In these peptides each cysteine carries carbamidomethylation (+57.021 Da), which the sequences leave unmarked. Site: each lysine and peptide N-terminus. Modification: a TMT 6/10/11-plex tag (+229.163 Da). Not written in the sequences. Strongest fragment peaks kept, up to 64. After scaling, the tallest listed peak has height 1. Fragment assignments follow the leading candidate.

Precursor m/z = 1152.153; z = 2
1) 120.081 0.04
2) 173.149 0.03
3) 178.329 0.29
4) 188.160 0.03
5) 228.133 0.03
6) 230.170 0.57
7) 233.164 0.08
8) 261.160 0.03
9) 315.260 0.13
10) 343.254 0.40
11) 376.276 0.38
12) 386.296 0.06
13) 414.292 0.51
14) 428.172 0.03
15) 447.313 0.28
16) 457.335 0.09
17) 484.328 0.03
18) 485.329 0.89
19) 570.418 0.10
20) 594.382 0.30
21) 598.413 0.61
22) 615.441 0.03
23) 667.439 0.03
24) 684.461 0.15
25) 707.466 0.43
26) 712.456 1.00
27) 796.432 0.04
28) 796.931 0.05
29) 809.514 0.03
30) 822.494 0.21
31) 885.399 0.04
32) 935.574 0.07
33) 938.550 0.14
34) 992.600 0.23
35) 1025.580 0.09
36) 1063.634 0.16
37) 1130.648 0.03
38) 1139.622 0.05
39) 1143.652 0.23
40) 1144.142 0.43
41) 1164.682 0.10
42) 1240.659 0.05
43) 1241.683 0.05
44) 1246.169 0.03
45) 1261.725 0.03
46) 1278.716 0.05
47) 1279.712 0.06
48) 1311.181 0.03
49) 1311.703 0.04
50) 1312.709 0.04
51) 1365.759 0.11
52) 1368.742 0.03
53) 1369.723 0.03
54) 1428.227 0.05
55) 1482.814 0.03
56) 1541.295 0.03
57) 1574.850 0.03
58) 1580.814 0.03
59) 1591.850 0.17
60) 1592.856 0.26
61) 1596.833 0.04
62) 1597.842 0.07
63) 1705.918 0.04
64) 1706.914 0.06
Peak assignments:
376.276 y1 +K
447.313 y2 +A
594.382 y3 +F
707.466 y4 +I
822.494 y5 +D
935.574 y6 +L
992.600 y7 +G
1063.634 y8 +A
1164.682 y9 +T
1278.716 y10 +N
1365.759 y11 +S
1591.850 y13 +PE
796.432 y13^2
343.254 b1 +L
414.292 b2 +A
485.329 b3 +A
598.413 b4 +L
712.456 b5 +N
809.514 b6 +P
938.550 b7 +E
1025.580 b8 +S
1139.622 b9 +N
1311.703 b11 +TA
1368.742 b12 +G
1596.833 b14 +LD
315.260 a1
386.296 a2
457.335 a3
570.418 a4
684.461 a5
1143.652 p-NH3^2
228.133 internal LN
233.164 internal IF-CO
261.160 internal IF
120.081 F immonium
230.170 cleaved tag
796.931 y13^2 13C
1279.712 y10 13C
1312.709 b11 13C
1592.856 y13 13C
1597.842 b14 13C
Assignment: LAALNPESNTAGLDIFAK
Confidence: 99%
Mods: only the fixed ones | Calculated mass: 2302.2938 Da | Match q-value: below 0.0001 | Residues the ladder does not order: none

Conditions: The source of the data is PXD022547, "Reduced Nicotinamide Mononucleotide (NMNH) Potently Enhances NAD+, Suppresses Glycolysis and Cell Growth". Organism(s): Homo sapiens. Conditions of this sample: material: cultured cells. The proteins had been digested by trypsin. Fragment spectra were generated by HCD and measured on Orbitrap Fusion Lumos.